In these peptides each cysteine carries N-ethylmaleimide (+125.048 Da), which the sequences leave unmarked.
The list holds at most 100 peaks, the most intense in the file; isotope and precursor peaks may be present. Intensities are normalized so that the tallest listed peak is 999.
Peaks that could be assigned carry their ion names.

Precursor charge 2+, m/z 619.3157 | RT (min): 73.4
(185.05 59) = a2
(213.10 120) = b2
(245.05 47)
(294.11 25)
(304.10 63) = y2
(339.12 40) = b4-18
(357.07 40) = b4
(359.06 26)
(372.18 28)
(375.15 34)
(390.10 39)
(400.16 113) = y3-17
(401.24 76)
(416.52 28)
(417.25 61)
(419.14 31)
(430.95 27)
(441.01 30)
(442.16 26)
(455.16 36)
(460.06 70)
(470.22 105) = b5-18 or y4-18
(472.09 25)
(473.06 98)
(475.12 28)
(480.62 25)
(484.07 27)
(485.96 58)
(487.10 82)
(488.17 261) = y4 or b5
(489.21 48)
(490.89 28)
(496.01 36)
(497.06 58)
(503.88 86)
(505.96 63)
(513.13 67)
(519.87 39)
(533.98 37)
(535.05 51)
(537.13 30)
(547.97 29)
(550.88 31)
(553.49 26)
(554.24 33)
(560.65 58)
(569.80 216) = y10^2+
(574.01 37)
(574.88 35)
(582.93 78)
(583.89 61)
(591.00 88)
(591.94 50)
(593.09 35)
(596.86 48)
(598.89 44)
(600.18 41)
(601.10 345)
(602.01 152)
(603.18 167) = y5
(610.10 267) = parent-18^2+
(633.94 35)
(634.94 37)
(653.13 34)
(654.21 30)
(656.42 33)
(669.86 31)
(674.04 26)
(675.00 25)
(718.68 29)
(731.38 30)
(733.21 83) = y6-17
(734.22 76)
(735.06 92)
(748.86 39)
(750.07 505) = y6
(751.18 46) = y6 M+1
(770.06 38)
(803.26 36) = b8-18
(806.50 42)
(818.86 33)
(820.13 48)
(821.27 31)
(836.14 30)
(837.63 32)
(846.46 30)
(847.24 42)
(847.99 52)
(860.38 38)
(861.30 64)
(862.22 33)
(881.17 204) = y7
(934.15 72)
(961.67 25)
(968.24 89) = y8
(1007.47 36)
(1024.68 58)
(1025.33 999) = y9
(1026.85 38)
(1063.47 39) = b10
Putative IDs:
1. VLGSMFDAIER: very strong, 99%
Formula: C54H88N14O17S | Mass error: -0.3 ppm | Share of listed intensity explained: 47% | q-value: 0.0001 | Observed mass: 1236.617 Da | Residues whose order the peaks leave open: D7-I9

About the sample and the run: Protein digestion was performed with trypsin. Precursors were fragmented using CID; instrument: Orbitrap Fusion Lumos. Fragments were measured at unit resolution, so match them within 0.5 m/z.